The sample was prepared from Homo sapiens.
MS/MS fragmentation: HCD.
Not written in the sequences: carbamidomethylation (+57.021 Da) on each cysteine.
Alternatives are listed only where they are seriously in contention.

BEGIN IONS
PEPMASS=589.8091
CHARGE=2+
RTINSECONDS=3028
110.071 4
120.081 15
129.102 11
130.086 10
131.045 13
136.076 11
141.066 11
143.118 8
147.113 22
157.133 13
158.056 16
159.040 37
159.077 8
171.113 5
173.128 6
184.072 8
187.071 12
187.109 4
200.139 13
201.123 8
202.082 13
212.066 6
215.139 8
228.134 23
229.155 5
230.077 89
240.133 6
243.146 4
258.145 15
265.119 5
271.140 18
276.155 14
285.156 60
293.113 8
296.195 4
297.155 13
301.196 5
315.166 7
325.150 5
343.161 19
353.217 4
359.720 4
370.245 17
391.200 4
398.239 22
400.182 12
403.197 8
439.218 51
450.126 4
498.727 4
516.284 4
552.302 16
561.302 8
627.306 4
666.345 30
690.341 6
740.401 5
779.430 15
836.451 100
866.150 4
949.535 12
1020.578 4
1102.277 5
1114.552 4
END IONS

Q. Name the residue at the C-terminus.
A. The residue is lysine (K).

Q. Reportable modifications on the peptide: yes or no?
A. Yes, this peptide carries carbamylation on the N-terminus.

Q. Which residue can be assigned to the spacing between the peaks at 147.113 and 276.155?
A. Gap: 129.042 | Match: glutamate (E) | Residue mass: 129.043

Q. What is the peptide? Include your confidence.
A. [Carbamyl]-DALGLNIYEK, very high

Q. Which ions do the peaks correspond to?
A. y(1)-H2O 129.102, y(1)-NH3 130.086, a(1) 131.045, immonium Y 136.076, internal-LG-CO 143.118, y(1) 147.113, b(1) 159.040, internal-LG 171.113, internal-LN-CO 200.139, a(2) 202.082, b(2)-H2O 212.066, internal-LN 228.134, b(2) 230.077, y(2)-H2O 258.145, internal-YE-CO 265.119, y(2) 276.155, internal-GLN 285.156, internal-YE 293.113, a(3) 315.166, b(3)-H2O 325.150, b(3) 343.161, internal-NIY 391.200, internal-LGLN 398.239, b(4) 400.182, y(3) 439.218, y(4) 552.302, b(6) 627.306, y(5) 666.345, b(7) 740.401, y(6) 779.430, y(7) 836.451, y(8) 949.535, y(9) 1020.578